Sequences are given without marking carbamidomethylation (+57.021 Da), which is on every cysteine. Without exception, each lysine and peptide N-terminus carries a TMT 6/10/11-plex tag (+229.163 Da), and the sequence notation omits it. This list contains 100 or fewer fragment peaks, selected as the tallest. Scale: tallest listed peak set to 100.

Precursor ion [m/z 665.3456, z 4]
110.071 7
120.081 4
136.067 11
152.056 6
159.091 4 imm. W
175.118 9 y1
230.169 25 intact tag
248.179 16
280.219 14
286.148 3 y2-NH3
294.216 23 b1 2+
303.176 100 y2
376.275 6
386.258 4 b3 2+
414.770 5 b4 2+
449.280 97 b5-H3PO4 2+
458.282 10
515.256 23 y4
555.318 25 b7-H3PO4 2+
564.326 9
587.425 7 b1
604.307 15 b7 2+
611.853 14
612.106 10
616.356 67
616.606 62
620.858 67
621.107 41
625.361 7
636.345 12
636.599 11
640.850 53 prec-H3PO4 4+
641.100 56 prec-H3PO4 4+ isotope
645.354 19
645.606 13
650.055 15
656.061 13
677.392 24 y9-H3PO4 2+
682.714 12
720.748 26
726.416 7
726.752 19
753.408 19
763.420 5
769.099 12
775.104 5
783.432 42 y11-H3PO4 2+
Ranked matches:
1. KPSGS[+79.9663]PDLWKLS[+79.9663]PDQR - 0.98
Modified residues: phosphorylation on S5 and phosphorylation on S12 | Calculated monoisotopic mass: 2657.3588 Da | Precursor mass error: -2.1 ppm | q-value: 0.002 | Order taken from the database: P2-S3, S5-D7, L8-S12, P13-D14

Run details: The analysed material came from Homo sapiens. Sample conditions: strain: NCI-H1155; material: cells; health: lung cancer cell line; dose: 1 µM; time: 3 h; extract: IMAC phosphopeptide enrichment; tmt channels: DMSO vehicle, foretinib, cabozantinib (duplicates each). Proteolysis: trypsin. Which instrument? Q Exactive.